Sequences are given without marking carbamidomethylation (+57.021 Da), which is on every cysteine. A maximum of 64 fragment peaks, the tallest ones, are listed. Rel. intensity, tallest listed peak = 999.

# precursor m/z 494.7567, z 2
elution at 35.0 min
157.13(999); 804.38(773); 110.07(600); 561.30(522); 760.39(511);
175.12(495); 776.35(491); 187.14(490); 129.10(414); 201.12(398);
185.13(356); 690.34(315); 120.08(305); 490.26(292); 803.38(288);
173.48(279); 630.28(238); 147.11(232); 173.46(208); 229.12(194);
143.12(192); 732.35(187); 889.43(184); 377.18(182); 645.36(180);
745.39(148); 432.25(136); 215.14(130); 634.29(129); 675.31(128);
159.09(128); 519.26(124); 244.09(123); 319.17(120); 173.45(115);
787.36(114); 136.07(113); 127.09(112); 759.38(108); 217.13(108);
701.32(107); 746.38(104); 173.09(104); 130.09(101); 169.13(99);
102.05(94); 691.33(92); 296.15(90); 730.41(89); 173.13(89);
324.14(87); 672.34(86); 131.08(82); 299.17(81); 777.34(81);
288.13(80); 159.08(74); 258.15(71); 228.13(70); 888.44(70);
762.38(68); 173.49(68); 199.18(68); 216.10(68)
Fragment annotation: {"y1": 175.12, "y3": 377.18, "y4": 490.26, "y5": 561.30, "y6": 690.34, "y7": 804.38, "b2": 185.13, "b3": 299.17, "y7-NH3": 787.36, "a2": 157.13, "imm E": 102.05}
Call: ALNEALSDR
Conf.: near certain
Modified residues: none
Calculated mass: 987.4985 Da
Order not fixed by the main ion series: A1-L2, S7-D8

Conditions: The sample was obtained from Labeo rohita. Recorded for this sample: material: intestine tissue; treatment: vehicle (PBS injection); time: 48 hours post infection. Protease for the digest: trypsin. Peptides were fragmented with HCD and the spectra were recorded on Orbitrap Fusion.